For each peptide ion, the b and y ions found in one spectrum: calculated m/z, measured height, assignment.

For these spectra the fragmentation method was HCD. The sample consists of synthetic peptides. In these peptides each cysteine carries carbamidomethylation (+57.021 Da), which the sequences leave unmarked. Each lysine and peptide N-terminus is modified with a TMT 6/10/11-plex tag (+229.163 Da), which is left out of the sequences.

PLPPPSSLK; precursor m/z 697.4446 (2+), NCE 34
440.307/100 <b2> | 954.582/70 <y7> | 857.529/25 <y6> | 477.795/19 <y7²⁺> | 760.477/14 <y5> | 376.276/13 <y1> | 429.268/11 <y6²⁺> | 537.360/5 <b3> | 489.360/4 <y2> | 576.392/4 <y3>
327.223/3 <b1> | 380.742/3 <y5²⁺> | 663.424/2 <y4> | 1067.666/2 <y8> | 905.529/1 <b7> | 1018.613/1 <b8>

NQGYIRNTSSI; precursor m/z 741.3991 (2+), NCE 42
692.357/100 <b4> | 529.293/66 <b3> | 344.213/54 <b1> | 805.441/33 <b5> | 472.272/27 <b2> | 219.134/17 <y2> | 481.274/15 <b6²⁺> | 677.358/14 <y6> | 1010.527/11 <y9> | 675.852/10 <b10²⁺>
1138.585/9 <y10> | 132.102/8 <y1> | 790.442/6 <y7> | 538.296/5 <b7²⁺> | 632.336/5 <b9²⁺> | 588.820/3 <b8²⁺> | 953.505/3 <y8> | 306.166/2 <y3> | 961.542/2 <b6> | 1075.585/1 <b7>

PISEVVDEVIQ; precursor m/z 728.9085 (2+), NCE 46
656.382/100 <b4> | 969.545/65 <b7> | 755.450/59 <b5> | 147.076/49 <y1> | 440.307/22 <b2> | 527.339/15 <b3> | 854.518/14 <b6> | 1098.588/14 <b8> | 260.160/8 <y2>

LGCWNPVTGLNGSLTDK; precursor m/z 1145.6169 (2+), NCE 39
860.429/100 <b5> | 376.276/90 <y1> | 560.306/39 <b3> | 343.254/30 <b1> | 592.350/24 <y3> | 746.386/24 <b4> | 1430.805/22 <y12> | 849.488/20 <y6> | 1234.684/20 <y10> | 1056.550/19 <b7>
491.303/18 <y2> | 963.531/17 <y7> | 400.276/16 <b2> | 1133.636/16 <y9> | 705.434/13 <y4> | 957.481/13 <b6> | 1076.615/8 <y8> | 1157.598/8 <b8> | 792.466/7 <y5> | 1214.619/7 <b9>
1327.703/7 <b10> | 1585.799/4 <b13> | 1544.848/3 <y13>

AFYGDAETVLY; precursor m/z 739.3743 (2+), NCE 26
1183.583/100 <b9> | 1084.515/84 <b8> | 983.467/57 <b7> | 295.165/52 <y2> | 854.425/51 <b6> | 783.387/49 <b5> | 611.339/13 <b3> | 182.081/11 <y1> | 668.361/6 <b4> | 448.276/5 <b2>
1296.667/5 <b10>

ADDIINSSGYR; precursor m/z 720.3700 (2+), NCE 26
531.261/100 <b3> | 909.479/85 <y8> | 416.234/48 <b2> | 1024.506/45 <y9> | 757.429/27 <b5> | 175.119/25 <y1> | 644.345/23 <b4> | 1139.533/21 <y10> | 1265.621/18 <b10> | 301.207/17 <b1>
871.472/17 <b6> | 1102.558/15 <b9> | 796.395/12 <y7> | 683.311/11 <y6> | 958.504/9 <b7> | 1045.536/9 <b8> | 569.268/7 <y5> | 482.236/4 <y4> | 395.204/3 <y3> | 338.182/2 <y2>